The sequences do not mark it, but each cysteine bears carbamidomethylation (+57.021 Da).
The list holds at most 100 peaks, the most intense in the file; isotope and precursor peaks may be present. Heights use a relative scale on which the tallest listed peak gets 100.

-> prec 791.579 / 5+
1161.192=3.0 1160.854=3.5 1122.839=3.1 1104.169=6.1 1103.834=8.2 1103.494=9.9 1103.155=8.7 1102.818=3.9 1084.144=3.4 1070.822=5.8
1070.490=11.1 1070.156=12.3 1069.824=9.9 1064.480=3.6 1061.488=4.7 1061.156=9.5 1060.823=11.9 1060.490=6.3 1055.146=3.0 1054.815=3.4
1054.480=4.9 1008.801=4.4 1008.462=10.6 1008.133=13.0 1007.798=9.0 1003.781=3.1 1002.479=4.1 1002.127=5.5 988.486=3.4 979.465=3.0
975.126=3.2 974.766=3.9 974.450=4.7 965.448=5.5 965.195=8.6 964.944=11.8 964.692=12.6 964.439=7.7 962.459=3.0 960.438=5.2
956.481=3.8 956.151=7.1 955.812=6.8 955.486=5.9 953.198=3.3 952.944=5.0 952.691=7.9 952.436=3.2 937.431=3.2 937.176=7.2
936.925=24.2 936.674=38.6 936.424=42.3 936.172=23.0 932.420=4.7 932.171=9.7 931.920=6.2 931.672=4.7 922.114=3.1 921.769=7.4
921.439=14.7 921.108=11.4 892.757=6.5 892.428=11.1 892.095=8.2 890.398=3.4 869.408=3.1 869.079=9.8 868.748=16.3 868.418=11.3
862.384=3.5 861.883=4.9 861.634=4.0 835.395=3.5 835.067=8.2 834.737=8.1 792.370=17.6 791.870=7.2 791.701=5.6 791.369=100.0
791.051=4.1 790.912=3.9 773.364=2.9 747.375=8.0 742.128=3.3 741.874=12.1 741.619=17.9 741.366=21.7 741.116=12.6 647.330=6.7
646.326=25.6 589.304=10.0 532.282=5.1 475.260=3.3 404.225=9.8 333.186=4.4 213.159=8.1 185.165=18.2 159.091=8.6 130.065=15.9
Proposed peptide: VLGQLHGGPSSCSATGTNRSDQYGRVFTSWTGGGAAASR
P(correct): 0.99
Could also be: nothing close
Mods: only the fixed ones
Molecular formula: C165H257N55O57S
Explained intensity: 37%
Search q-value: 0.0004
Taxon: Achromobacter lyticus
Stretches of unproven order: V1-L2, G3-H6, G7-S11, G16-S29, A37-R39
Matched peaks: 333.186: y3, 404.225: y4, 475.260: y5, 532.282: y6, 589.304: y7, 646.326: y8, 747.375: y9, 834.737: y24^3, 868.418: y25^3, 892.095: y26^3, 921.108: y27^3, 974.450: y28^3, 1102.818: y33^3, 213.159: b2, 1007.798: b29^3, 1069.824: b30^3, 1002.479: y11-H2O, 185.165: a2, 159.091: imm W, 647.330: y8 M+1, 835.067: y24^3 M+1, 835.395: y24^3 M+2, 868.748: y25^3 M+1, 869.079: y25^3 M+2, 869.408: y25^3 M+3, 892.428: y26^3 M+1, 892.757: y26^3 M+2, 921.439: y27^3 M+1, 921.769: y27^3 M+2, 1008.133: b29^3 M+1, 1008.462: b29^3 M+2, 1008.801: b29^3 M+3, 1070.156: b30^3 M+1, 1070.490: b30^3 M+2, 1070.822: b30^3 M+3, 1103.155: y33^3 M+1, 1103.494: y33^3 M+2, 1103.834: y33^3 M+3

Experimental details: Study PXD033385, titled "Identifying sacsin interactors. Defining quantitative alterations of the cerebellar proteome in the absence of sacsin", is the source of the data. Organisms in this study: Homo sapiens and Mus musculus. The sample: strain: C57BL/6; material: cerebellum; genotype: wild type; extract: whole tissue lysate (8 M urea); method: Orbitrap Exploris 480. Proteins were proteolysed with trypsin. Fragmentation technique: HCD.